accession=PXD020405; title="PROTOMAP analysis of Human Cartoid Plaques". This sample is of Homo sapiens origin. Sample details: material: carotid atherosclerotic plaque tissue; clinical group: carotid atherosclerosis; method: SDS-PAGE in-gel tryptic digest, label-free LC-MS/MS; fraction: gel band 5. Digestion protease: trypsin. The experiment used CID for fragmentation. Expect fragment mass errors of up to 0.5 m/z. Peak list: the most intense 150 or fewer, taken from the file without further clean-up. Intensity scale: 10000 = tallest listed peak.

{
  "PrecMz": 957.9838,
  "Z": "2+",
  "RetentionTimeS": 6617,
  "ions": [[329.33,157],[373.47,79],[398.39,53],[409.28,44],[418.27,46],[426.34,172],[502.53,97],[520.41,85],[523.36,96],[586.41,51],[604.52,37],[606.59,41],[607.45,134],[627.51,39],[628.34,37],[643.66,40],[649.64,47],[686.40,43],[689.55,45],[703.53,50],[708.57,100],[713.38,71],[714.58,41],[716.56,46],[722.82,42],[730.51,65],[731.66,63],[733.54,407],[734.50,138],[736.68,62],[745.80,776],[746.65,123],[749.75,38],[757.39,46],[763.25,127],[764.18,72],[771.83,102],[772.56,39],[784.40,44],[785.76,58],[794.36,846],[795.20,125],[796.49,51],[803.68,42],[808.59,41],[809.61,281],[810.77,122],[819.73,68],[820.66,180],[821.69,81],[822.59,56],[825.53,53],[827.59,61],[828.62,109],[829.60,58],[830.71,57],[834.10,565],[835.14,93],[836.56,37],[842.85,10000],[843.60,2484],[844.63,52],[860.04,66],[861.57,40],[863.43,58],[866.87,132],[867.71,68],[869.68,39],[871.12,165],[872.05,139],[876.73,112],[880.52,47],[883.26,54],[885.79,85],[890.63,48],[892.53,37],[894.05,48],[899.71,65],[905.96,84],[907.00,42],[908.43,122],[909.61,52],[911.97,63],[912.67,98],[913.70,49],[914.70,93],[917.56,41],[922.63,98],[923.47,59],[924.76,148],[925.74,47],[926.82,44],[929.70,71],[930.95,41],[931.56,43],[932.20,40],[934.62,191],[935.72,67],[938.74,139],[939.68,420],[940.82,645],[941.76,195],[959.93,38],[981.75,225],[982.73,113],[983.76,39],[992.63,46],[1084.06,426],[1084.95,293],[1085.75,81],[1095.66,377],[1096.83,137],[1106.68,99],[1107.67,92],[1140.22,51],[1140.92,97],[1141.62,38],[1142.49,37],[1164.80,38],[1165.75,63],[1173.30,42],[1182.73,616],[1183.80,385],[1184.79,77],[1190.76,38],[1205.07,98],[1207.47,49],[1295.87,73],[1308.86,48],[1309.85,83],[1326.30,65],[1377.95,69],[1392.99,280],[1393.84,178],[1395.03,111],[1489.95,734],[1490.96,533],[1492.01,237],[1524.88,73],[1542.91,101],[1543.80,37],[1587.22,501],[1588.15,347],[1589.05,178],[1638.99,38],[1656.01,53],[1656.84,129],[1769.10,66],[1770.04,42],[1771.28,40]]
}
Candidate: C[Propionamide]GPPPPISNGDTTSFLLK
Probability correct: 90%
Calculated mass: 1913.9557 Da | Error: -1.4 ppm | Backbone bonds with an ion: 8 of 17 | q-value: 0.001
Explained peaks: 809.61 y7; 981.75 y9; 1095.66 y10; 1182.73 y11; 1392.99 y13; 1489.95 y14; 745.80 y14^2+; 794.36 y15^2+; 842.85 y16^2+; 733.54 b7; 734.50 b7 iso1; 810.77 y7 iso1; 982.73 y9 iso1; 1096.83 y10 iso1; 1183.80 y11 iso1; 1393.84 y13 iso1; 1490.96 y14 iso1